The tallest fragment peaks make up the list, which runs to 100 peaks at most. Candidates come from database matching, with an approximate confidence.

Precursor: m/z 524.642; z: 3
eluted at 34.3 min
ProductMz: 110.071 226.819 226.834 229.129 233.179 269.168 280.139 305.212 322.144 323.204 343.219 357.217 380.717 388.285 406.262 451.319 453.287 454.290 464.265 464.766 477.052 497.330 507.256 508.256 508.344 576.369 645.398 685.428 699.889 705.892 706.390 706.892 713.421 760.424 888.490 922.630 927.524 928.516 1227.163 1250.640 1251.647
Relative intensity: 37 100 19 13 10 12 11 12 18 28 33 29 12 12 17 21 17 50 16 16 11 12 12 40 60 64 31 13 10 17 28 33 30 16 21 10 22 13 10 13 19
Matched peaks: {"y1": 451.32, "y2": 508.34, "y3": 645.40, "y3++": 323.20, "y4": 760.42, "y4++": 380.72, "b1": 406.26, "b3": 576.37, "b4": 713.42, "b4++": 357.22, "b6": 927.52, "b6++": 464.27, "a4": 685.43, "H immonium": 110.07, "cleaved tag": 305.21, "b6++ isotope": 464.77}
Candidate: [TMTpro]-TIGHVDHGK[TMTpro]
Assignment confidence: 99%
Chemical formula: C57[13C]14H116N16[15N]4O19
Calculated mass: 1570.9077 Da
Intensity explained: 44%
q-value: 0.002
Protein match: Elongation factor Tu (tuf, Q6MJ00)
Neutral mass: 1570.904 Da
Order not shown by the fragments: I2-G3

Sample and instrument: The digesting enzyme was trypsin. Instrument: Orbitrap Fusion Lumos.